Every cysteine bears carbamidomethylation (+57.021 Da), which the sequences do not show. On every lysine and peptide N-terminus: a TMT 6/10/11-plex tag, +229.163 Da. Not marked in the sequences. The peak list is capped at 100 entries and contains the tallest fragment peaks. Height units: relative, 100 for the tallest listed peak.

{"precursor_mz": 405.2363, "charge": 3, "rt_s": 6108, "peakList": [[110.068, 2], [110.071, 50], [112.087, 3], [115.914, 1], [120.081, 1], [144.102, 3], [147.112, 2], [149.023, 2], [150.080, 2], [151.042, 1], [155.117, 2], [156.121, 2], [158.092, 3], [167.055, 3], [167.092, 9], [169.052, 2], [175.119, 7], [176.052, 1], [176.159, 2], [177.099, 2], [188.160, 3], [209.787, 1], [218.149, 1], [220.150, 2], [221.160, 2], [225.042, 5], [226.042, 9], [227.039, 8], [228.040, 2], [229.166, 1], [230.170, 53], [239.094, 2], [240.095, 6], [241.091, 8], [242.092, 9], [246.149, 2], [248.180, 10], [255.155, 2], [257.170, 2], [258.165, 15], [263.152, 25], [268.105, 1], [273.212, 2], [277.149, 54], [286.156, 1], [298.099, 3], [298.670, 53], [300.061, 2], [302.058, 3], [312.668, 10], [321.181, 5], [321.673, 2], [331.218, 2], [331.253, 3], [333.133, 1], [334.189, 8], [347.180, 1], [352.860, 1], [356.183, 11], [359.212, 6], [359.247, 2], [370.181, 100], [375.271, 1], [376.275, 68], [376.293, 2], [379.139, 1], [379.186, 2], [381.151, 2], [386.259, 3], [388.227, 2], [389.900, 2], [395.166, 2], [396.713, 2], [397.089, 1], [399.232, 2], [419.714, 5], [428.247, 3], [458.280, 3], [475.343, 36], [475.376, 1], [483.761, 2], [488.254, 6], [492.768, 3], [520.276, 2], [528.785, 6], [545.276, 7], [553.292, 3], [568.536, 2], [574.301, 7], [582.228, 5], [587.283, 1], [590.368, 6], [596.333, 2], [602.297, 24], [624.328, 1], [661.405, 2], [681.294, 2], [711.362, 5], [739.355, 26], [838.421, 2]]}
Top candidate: EEGGHVK
Probability: 99%
Mods: only the fixed ones | Monoisotopic mass: 1212.6868 Da | Precursor mass error: +0.2 ppm | Intensity explained: 51% | Bond coverage: 6 of 6 | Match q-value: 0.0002 | Protein: Uncharacterized protein (CHLRE_13g583600v5, A8HU66) | Protein positions: 559-565 | Protein's organism: Chlamydomonas reinhardtii | Measured neutral mass: 1212.687 Da | Order not fixed by the main ion series: none
Fragment annotation:
110.071	Imm-H
230.170	tag ion
331.218	a1
359.212	b1
359.247	y1-NH3
370.181	b5(2+)
376.275	y1
381.151	internal EGGH
399.232	precursor-H2O(3+)
419.714	b6(2+)
428.247	y6(2+)
475.343	y2
488.254	b2
545.276	b3
574.301	a4
602.297	b4
711.362	a5
739.355	b5
838.421	b6

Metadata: The analysed material came from Chlamydomonas reinhardtii. Sample details: method: TMT 6-plex, Q Exactive Plus. The peptides come from proteins digested with trypsin. Frag. method: HCD.